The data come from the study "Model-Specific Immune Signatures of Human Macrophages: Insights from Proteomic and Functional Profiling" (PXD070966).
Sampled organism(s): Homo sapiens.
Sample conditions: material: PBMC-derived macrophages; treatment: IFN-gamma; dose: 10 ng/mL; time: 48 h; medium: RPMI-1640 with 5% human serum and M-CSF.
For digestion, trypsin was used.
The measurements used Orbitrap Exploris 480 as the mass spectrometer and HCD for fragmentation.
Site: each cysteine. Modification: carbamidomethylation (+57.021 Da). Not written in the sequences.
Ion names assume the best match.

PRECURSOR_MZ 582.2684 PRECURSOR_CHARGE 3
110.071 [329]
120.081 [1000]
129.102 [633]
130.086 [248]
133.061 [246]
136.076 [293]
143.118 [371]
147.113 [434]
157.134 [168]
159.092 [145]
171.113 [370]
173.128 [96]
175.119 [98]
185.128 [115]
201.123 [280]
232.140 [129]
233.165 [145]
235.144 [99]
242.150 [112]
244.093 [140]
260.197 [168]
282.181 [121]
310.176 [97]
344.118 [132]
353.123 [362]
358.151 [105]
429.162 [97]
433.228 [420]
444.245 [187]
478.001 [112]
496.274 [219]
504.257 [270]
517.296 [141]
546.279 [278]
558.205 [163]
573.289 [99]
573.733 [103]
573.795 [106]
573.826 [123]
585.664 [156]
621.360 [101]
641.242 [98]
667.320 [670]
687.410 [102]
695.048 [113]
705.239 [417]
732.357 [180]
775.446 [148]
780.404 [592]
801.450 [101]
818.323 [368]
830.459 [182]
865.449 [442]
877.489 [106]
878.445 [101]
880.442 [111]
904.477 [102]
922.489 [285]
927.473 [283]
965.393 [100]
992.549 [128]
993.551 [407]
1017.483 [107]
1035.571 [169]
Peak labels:
ion	m/z
Imm-F	120.081
y5+	667.320
y1-H2O+	129.102
y6+	780.404
y1+	147.113
b6+	705.239
b7+	818.323
Imm-H	110.071
Imm-Y	136.076
y7+	927.473
y4+	504.257
y1-NH3+	130.086
b5+	558.205
internal-YGH	358.151
b8+	965.393
b6-CH4SO+	641.242
b4+	429.162
y2+	310.176
Peptide call: PSDEEM(ox)LFIYGHYK 99%
PTMs: oxidation on M6
Theoretical neutral mass: 1743.7814 Da
Matched intensity: 43%
Cleavages seen: 9 of 13
Species: Homo sapiens
Precursor neutral mass: 1743.783 Da
Residues whose order the peaks leave open: P1-E4, G11-H12